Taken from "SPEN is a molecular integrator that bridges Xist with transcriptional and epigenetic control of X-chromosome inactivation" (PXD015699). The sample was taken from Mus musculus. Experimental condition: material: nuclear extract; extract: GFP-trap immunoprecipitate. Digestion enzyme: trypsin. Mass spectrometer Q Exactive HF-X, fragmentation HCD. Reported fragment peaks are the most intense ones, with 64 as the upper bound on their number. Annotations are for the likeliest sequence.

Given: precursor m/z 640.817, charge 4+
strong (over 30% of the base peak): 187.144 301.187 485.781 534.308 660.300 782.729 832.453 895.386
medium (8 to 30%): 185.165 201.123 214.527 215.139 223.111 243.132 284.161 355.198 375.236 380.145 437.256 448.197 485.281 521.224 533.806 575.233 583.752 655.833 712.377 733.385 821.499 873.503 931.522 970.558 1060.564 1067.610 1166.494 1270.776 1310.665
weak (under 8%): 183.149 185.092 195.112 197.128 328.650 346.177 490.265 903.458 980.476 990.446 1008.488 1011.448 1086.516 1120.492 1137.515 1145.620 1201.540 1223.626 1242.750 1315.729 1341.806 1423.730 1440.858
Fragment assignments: {"b7": 895.39, "y7": 832.45, "y6": 733.39, "y11++": 655.83, "y12++": 712.38, "y8": 931.52, "y9": 1060.56, "y3": 375.24, "SYE internal": 380.15, "y11": 1310.67, "b7++": 448.20, "b4": 521.22, "y4": 490.27, "y10": 1223.63, "b9": 1137.52, "b9-NH3": 1120.49, "y12": 1423.73}
Matches:
#1 FCNRYPNIELSYEVVDKDSIR [firm]
Modifications: none
Molecular formula: C113H174N30O36S
Monoisotopic mass: 2559.2428 Da
Bonds covered: 11 of 20
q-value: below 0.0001
From protein: U5 small nuclear ribonucleoprotein 200 kDa helicase (Snrnp200, Q6P4T2)
Location: 2010-2030
Organism: Mus musculus
Residues the ladder does not order: F1-R4, Y5-N7, I8-E9, D16-K17, S19-R21